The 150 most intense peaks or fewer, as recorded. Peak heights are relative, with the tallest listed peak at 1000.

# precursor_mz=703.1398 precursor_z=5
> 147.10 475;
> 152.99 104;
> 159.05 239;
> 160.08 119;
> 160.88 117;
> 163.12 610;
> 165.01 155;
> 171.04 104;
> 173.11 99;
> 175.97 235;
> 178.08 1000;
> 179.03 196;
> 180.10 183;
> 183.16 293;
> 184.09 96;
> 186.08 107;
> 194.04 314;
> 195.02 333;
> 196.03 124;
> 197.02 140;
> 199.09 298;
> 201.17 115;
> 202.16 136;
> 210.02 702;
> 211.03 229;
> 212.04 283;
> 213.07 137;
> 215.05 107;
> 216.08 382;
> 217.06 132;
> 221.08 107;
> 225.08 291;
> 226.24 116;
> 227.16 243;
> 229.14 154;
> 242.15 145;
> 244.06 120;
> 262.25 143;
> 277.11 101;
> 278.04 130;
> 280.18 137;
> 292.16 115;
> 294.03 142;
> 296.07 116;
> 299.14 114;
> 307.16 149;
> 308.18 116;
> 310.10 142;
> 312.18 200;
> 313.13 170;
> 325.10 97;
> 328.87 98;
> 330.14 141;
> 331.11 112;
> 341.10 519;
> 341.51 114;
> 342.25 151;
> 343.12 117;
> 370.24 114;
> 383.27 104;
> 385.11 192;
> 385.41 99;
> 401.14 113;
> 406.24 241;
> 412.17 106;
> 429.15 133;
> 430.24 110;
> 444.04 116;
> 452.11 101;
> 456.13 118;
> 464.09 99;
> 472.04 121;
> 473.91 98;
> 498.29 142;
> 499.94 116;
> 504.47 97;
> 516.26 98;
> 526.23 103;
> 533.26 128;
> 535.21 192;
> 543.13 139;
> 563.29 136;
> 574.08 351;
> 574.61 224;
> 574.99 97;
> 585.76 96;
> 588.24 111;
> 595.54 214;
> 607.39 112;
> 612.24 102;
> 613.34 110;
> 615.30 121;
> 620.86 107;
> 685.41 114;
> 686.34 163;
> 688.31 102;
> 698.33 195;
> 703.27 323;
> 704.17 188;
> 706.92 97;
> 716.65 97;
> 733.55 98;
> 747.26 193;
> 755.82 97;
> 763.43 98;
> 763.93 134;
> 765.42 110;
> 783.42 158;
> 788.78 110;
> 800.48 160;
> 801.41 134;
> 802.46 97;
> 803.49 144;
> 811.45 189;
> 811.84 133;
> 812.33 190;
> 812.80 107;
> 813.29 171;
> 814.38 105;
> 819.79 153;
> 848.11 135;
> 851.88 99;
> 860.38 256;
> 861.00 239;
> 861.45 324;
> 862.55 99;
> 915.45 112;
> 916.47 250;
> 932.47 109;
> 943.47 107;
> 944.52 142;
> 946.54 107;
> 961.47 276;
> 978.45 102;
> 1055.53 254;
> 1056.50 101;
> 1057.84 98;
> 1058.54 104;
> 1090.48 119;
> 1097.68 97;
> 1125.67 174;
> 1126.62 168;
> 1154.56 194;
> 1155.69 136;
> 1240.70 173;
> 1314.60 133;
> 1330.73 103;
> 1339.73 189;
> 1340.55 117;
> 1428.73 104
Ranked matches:
1) SHC(+57.02)IAEIDKDAVPENLPPLTADFAEDKEVC(+57.02)K	very strong
Elemental formula: C151H239N39O53S2; Theoretical neutral mass: 3510.6647 Da; Share of listed intensity explained: 14%; Bonds covered: 13 of 30; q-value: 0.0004; Measured neutral mass: 3510.663 Da; Order not fixed by the main ion series: S1-H2, A5-E6, D8-V12, P13-L16, P17-D22, A24-K27
Labelled peaks: 147.10: y1+; 225.08: b2+; 307.16: y2+; 385.11: b3+; 406.24: y3+; 498.29: b4+; 535.21: y4+; 574.08: y15+++; 620.86: b11++ or y10++; 698.33: b6+; 811.45: b7+; 860.38: y15++; 978.45: y8+; 1125.67: y9+; 1240.70: b11+ or y10+; 1339.73: b12+; 1340.55: b12+ isotope

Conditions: Protease used: trypsin. Ion dissociation was performed by HCD. Fragments were measured at unit resolution, so match them within 0.5 m/z.